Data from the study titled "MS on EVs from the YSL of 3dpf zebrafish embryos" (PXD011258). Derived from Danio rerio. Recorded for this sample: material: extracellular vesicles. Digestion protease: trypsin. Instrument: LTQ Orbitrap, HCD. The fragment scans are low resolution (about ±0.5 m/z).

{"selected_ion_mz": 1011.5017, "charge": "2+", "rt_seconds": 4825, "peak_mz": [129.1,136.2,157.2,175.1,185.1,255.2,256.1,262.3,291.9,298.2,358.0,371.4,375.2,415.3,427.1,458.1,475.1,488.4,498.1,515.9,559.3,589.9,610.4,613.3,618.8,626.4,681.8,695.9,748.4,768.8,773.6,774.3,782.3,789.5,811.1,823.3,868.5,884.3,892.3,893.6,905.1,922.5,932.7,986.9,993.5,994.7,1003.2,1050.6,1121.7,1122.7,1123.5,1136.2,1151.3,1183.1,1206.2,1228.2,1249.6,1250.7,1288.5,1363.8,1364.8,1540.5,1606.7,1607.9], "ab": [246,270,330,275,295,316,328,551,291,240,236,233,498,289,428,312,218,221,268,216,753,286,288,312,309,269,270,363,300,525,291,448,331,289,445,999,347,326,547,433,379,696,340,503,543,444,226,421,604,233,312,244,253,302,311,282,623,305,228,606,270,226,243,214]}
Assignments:
y1-H2O	129.1
Imm-Y	136.2
a2	157.2
b2	185.1
b3	256.1
y2	262.3
y3	375.2
y4	488.4
y5	559.3
y7	823.3
b8-NH3 or y15^2	884.3
y8	922.5
y9	1050.6
y10	1121.7
y10 13C	1122.7
y11	1249.6
y11 13C	1250.7
y12	1363.8
y12 13C	1364.8
y14	1606.7
ID: AIAC[+57.0215]DQNQAQVYTALIDK
Confidence: confident, 99%
Elemental formula: C86H140N24O30S
Calculated mass: 2020.9888 Da
Error: +0.0 ppm
Share of listed intensity explained: 38%
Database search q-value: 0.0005
Protein: E3 ubiquitin-protein ligase (ubr1, A0A8M9P0T8)
Protein's organism: Danio rerio
Precursor neutral mass: 2020.989 Da
Order not fixed by the main ion series: A1-I2, D5-Q6, Y12-T13, D17-K18